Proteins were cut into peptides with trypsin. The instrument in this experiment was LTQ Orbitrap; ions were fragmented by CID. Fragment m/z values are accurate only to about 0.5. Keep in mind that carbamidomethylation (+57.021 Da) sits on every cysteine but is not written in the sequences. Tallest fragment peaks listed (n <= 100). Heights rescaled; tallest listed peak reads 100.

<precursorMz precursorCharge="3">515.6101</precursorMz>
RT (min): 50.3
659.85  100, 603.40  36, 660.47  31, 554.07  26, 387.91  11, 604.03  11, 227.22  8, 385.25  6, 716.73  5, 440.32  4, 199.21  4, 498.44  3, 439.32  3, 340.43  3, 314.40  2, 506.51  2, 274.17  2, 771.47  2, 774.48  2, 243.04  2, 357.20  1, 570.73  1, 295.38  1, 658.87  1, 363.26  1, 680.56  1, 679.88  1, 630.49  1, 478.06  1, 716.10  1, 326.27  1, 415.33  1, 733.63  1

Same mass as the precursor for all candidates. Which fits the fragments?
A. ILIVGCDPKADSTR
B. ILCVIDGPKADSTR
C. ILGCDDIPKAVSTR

A. b and y ions matched: 13 for A, 9 for B and 5 for C.

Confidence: very strong
Matched peaks:
774.48,y7
387.91,y7 2+
554.07,y10 2+
603.40,y11 2+
659.85,y12 2+
440.32,y12 3+
716.73,y13 2+
227.22,b2
340.43,b3
439.32,b4
771.47,b7
199.21,a2